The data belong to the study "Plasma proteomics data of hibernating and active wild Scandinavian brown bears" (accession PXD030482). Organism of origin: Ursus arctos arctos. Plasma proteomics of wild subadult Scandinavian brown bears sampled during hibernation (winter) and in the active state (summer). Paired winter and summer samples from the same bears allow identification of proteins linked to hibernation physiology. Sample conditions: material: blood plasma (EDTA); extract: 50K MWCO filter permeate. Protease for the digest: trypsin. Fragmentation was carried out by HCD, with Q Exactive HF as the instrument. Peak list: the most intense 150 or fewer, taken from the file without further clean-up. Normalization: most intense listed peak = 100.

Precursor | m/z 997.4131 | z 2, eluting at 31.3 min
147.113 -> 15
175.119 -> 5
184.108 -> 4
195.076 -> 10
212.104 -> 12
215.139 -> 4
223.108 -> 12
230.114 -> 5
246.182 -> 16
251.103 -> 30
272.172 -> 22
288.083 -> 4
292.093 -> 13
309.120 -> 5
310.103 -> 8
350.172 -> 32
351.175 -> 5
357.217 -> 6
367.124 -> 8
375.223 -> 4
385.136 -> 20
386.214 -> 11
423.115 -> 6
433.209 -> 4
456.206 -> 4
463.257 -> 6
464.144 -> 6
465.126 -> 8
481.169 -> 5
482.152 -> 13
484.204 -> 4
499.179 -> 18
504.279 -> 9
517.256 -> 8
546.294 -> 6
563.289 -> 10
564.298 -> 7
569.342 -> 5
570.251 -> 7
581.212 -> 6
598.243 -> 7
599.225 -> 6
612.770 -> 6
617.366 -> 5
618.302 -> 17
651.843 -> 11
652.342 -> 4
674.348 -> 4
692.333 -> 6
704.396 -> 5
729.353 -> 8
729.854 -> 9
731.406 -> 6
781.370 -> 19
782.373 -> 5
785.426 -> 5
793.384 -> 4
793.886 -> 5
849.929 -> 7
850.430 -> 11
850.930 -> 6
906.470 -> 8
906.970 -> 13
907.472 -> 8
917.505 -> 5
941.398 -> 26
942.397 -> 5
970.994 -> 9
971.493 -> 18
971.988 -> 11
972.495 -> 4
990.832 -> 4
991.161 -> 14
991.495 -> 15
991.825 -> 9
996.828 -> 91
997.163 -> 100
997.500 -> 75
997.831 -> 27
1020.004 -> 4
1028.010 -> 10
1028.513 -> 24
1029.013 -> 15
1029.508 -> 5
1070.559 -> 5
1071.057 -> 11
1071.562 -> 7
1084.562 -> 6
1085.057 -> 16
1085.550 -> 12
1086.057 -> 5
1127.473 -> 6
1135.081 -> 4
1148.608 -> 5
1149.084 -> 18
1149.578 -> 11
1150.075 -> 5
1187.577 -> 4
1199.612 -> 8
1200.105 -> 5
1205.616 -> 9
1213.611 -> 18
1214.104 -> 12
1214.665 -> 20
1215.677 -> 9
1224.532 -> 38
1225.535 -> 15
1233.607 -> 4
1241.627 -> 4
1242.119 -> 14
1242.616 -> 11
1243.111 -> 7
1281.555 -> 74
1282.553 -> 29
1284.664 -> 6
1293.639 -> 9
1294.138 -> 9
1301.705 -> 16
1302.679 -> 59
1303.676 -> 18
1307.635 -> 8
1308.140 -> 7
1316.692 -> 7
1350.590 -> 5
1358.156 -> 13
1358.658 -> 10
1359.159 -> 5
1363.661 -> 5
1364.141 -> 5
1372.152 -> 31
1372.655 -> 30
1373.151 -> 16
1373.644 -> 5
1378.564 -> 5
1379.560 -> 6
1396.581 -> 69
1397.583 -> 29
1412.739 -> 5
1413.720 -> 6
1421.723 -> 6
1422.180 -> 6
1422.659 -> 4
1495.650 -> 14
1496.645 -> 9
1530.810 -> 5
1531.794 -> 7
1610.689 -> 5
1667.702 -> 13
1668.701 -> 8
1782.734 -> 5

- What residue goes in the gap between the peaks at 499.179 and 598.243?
  Spacing 99.064 -> valine (V), residue mass 99.068.

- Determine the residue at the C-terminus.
  Arginine (R).

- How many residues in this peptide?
  17 residues.

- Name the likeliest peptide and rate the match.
  NPDGDVN(+0.98)GPWC(+57.02)YTMNPR, 0.99

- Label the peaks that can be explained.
  175.119: y1, 184.108: a2, 195.076: b2-NH3, 212.104: b2, 272.172: y2, 288.083: int(DGD), 309.120: b3-H2O, 310.103: b3-NH3, 367.124: b4-NH3, 385.136: int(PDGD), 386.214: y3, 481.169: b5-H2O, 482.152: b5-NH3, 484.204: int(PDGDV), 499.179: b5, 517.256: y4, 570.251: a6, 598.243: b6, 612.770: y9 2+, 618.302: y5, 781.370: y6, 782.373: y6 13C, 941.398: y7, 942.397: y7 13C, 1127.473: y8, 1224.532: y9, 1225.535: y9 13C, 1281.555: y10, 1282.553: y10 13C, 1378.564: y11-H2O, 1379.560: y11-NH3, 1396.581: y11, 1397.583: y11 13C, 1495.650: y12, 1496.645: y12 13C, 1610.689: y13, 1667.702: y14, 1668.701: y14 13C, 1782.734: y15

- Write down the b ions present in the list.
  b2, b5 and b6.

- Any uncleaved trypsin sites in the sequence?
  Missed cleavages: none.